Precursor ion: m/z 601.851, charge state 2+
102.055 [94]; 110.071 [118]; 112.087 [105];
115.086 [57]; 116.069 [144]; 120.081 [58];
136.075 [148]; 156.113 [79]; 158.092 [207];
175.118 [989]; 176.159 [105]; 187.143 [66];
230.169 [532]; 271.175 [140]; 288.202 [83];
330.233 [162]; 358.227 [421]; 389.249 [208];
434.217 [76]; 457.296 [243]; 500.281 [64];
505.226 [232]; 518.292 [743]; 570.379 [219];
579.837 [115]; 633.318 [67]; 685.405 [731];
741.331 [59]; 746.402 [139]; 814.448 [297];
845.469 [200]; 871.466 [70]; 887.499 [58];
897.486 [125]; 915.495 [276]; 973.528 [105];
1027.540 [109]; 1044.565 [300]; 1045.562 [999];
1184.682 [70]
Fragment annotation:
* 102.055 = imm. E
* 112.087 = imm. R-NH3
* 158.092 = y_1-NH3+
* 175.118 = y_1+
* 230.169 = whole tag
* 271.175 = y_2-NH3+
* 288.202 = y_2+
* 330.233 = a_1+
* 358.227 = b_1+
* 389.249 = y_3+
* 457.296 = b_2+
* 500.281 = y_4-H2O+
* 518.292 = y_4+
* 570.379 = b_3+
* 633.318 = y_5+
* 685.405 = b_4+
* 746.402 = y_6+
* 814.448 = b_5+
* 845.469 = y_7+
* 887.499 = a_6+
* 897.486 = b_6-H2O+
* 915.495 = b_6+
Putative peptide: (tmt)-QVLDETLR
Probability: 0.99
Mods: a TMT 6/10/11-plex tag on the N-terminus
Calculated monoisotopic mass: 1201.6869 Da
Intensity explained: 68%
Bonds covered: 7 of 7
Stretches of unproven order: none

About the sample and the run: Sample organism: Nematostella vectensis. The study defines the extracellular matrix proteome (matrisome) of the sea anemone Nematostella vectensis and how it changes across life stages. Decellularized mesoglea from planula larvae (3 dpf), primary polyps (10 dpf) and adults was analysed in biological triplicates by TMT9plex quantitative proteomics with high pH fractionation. Conditions of this sample: material: decellularized mesoglea (extracellular matrix). Digestion was done with trypsin. Instrument for these spectra: Q Exactive.